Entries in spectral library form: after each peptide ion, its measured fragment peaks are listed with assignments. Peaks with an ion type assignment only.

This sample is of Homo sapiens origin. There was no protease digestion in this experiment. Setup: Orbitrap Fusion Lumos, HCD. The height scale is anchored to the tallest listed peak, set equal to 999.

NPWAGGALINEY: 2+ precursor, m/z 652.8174
136.0757   360 immonium Y
159.0915   158 immonium W
182.0811   413 y1
216.0979   179 internal-NE-CO
226.0822   300 internal-NE-H2O
228.1342   149 internal-IN
244.0926   508 internal-NE
284.1381   92 internal-PW
293.1130   415 y2-H2O
311.1223   61 y2
341.2175   57 internal-LIN
355.1776   59 internal-PWA
357.1765   70 internal-INE
398.1831   165 b3
408.1402   93 y3-NH3
452.1924   62 b4-NH3
469.2191   178 b4
540.2551   76 internal-PWAGGA
566.2343   97 b6-NH3
637.2728   171 b7-NH3
739.3878   106 a8
749.3710   73 b8-H2O
750.3586   290 b8-NH3
767.3826   999 b8
862.4550   71 b9-H2O
863.4393   98 b9-NH3
880.4657   287 b9
994.5074   63 b10
How sure: almost certain, 99%

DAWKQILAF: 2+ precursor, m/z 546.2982
120.0808   961 immonium F
159.0765   52 a2
159.0916   122 immonium W
166.0862   999 y1
219.1128   97 y2-H2O
237.1230   291 y2
373.1504   54 b3
483.3319   78 internal-KQIL
501.2446   44 b4
556.3234   47 internal-WKQI
629.3035   182 b5
742.3873   384 b6
855.4734   111 b7
926.5099   66 b8
How sure: almost certain, 99%

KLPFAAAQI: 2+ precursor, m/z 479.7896
120.0807   204 immonium F
132.1019   528 y1
242.1499   346 y2-H2O
242.1860   132 b2
243.1339   416 y2-NH3
260.1606   117 y2
314.1711   119 y3-NH3
314.6940   130 b6(2+)
557.3438   411 b5
600.3872   232 a6
611.3539   135 b6-NH3
628.3810   999 b6
671.4244   206 a7
682.3940   127 b7-NH3
699.4222   408 b7
717.3908   132 y7
799.4775   98 a8
827.4771   375 b8
How sure: almost certain, 99%

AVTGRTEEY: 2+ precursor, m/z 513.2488
131.0815   31 internal-TG-CO
136.0757   74 immonium Y
143.1179   419 a2
159.0763   35 internal-TG
171.1128   150 b2
182.0812   120 y1
272.1602   19 b3
293.1132   52 y2-H2O
428.1958   20 y7(2+)
715.3735   49 b7
754.3366   121 y6
816.4227   31 a8
826.4053   24 b8-H2O
837.3696   45 y7-H2O
844.4156   130 b8
855.3845   999 y7
954.4535   27 y8
How sure: almost certain, 99%

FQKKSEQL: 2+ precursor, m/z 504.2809
120.0809   759 immonium F
132.1019   69 y1
242.1499   103 y2-H2O
243.1335   109 y2-NH3
259.1075   172 b2-NH3
260.1603   79 y2
276.1342   433 b2
421.7406   136 y7-H2O(2+)
422.2328   177 y7-NH3(2+)
430.2194   215 b7-NH3(2+)
430.7499   83 y7(2+)
438.7330   147 b7(2+)
473.2693   59 internal-KKSE
495.2773   72 precursor-H2O(2+)
495.7678   296 precursor-NH3(2+)
604.3301   181 y5
715.3982   188 y6-NH3
730.3870   77 b6-H2O
732.4255   999 y6
748.3990   125 b6
843.4581   104 y7-NH3
860.4872   70 y7
876.4612   73 b7
How sure: almost certain, 99%